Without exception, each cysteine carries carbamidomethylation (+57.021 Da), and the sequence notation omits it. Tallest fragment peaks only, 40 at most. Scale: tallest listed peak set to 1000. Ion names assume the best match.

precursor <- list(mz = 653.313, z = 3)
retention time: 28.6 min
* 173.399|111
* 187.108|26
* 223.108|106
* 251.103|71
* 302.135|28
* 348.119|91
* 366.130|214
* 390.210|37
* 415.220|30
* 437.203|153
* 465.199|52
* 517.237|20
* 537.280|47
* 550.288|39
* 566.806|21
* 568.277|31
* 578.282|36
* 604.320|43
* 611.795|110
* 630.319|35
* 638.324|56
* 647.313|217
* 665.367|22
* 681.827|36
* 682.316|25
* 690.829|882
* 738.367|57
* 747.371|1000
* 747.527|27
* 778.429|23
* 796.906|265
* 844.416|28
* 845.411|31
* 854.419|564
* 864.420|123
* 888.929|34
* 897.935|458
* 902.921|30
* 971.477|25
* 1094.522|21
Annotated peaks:
m/z 223.108: a2
m/z 251.103: b2
m/z 302.135: internal SDV
m/z 348.119: b3-H2O
m/z 366.130: b3
m/z 390.210: y4
m/z 415.220: internal SDVL
m/z 437.203: a4
m/z 465.199: b4
m/z 537.280: y5
m/z 550.288: a5
m/z 568.277: y10++
m/z 578.282: b5
m/z 611.795: y11++
m/z 638.324: y6
m/z 647.313: y12++
m/z 681.827: y13-H2O++
m/z 682.316: y13-NH3++
m/z 690.829: y13++
m/z 738.367: y14-H2O++
m/z 747.371: y14++
m/z 796.906: y15++
m/z 845.411: y16-H2O++
m/z 854.419: y16++
m/z 864.420: y8
m/z 888.929: y17-H2O++
m/z 897.935: y17++
m/z 1094.522: b10
Best hit: YSDVLSASRDPETFASGR (99%)
Calculated monoisotopic mass: 1956.9177 Da | Source protein: Putative cytochrome P450 124 (FEAC_27970, A0A0D8FT83) | Residues: 71-88 | Protein's organism: Ferrimicrobium acidiphilum | Order not fixed by the main ion series: R9-D10, P11-E12, A15-R18

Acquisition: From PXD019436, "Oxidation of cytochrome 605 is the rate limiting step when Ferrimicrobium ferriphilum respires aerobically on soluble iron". The biological source of the sample is Ferrimicrobium acidiphilum DSM 19497. Sample details: run type: fraction series; strain: DSM 19497; material: cells; fraction: basic reverse phase fraction 08. Proteins were cut into peptides with trypsin. MS/MS on Orbitrap Fusion, fragmentation by HCD.